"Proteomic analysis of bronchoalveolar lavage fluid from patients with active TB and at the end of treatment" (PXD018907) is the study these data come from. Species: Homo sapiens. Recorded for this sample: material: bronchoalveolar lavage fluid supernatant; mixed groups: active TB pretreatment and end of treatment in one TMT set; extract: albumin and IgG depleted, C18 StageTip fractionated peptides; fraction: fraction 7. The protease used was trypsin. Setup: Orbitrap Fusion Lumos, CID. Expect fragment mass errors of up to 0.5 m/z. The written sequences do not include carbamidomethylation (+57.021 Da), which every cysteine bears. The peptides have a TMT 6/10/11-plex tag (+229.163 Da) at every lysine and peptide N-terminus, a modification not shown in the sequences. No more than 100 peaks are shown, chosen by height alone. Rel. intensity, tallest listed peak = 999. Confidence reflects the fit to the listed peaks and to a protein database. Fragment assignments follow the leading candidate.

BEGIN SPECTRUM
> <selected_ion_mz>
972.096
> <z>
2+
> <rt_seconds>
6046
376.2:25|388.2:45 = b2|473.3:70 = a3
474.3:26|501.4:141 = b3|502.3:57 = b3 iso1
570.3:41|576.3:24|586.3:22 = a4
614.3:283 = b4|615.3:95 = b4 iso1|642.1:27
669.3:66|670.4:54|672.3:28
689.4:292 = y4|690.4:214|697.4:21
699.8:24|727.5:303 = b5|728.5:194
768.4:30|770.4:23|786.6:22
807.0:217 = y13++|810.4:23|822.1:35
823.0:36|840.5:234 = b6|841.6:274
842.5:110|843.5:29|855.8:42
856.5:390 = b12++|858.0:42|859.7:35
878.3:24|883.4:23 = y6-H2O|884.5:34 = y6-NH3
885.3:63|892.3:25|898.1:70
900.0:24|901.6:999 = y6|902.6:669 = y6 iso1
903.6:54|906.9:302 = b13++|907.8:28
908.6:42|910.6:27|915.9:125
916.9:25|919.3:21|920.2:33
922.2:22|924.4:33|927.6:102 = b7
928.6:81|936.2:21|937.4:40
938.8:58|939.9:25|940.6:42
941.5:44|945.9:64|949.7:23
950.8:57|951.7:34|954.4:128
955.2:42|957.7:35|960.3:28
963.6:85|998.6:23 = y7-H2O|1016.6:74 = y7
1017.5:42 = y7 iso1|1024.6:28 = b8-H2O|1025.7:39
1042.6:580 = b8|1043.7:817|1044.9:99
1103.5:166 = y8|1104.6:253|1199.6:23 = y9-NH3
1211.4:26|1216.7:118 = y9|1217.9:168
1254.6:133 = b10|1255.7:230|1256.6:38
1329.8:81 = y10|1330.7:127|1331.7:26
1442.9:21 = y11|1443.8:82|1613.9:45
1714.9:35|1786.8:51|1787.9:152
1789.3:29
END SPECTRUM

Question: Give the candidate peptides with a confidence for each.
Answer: {"TGLLLLSDPDKVTI": "confident"}

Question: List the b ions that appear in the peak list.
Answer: b2, b3, b4, b5, b6, b7, b8, b10, b12 and b13.